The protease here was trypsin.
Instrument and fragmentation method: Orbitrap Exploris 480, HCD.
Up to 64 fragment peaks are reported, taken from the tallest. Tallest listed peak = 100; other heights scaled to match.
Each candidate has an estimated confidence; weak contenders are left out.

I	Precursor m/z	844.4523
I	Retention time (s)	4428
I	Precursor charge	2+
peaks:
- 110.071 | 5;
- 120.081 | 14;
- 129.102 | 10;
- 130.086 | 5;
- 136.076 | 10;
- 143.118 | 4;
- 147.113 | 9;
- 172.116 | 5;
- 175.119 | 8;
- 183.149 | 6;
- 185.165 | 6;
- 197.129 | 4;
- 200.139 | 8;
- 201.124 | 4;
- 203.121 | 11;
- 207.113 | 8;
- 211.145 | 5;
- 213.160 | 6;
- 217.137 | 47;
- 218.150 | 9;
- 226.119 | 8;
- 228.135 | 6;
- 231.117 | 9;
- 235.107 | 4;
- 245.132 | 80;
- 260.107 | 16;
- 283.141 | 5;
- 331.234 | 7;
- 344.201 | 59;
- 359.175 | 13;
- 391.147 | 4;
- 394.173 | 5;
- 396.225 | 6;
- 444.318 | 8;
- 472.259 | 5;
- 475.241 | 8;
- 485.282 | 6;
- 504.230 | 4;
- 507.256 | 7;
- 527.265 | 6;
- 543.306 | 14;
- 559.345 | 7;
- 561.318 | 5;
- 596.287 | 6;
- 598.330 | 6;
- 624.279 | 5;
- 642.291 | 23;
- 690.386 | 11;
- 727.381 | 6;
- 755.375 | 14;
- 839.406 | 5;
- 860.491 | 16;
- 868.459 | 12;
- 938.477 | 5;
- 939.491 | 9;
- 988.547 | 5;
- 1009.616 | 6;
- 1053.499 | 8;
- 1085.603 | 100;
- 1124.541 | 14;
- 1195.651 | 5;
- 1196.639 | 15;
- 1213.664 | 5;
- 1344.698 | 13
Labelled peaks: 129.102: y1-H2O, 130.086: y1-NH3, 147.113: y1, 185.165: LV-CO internal, 200.139: y2-H2O, 201.124: y2-NH3, 203.121: VM-CO internal, 213.160: LV internal, 217.137: a2, 218.150: y2, 226.119: QP internal, 231.117: VM internal, 245.132: b2, 260.107: MQ internal, 283.141: PQG internal, 331.234: y3, 344.201: b3, 359.175: VMQ internal, 396.225: PQGL internal, 444.318: y4, 472.259: LVMQ internal, 475.241: b4, 527.265: PQGLM internal, 543.306: y10++, 559.345: y5, 598.330: y11-H2O++, 642.291: PQGLMD internal, 690.386: y6, 860.491: y8, 988.547: y9, 1085.603: y10, 1195.651: y11-H2O, 1196.639: y11-NH3, 1213.664: y11, 1344.698: y12
Candidate sequences:
- MLVMQPQGLMDIIAK - 99%
PTMs: none
Monoisotopic mass: 1686.8871 Da
Precursor error: +1.7 ppm
Bond coverage: 12 of 14
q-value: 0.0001
Observed mass: 1686.890 Da
Order not shown by the fragments: M1-L2, G8-L9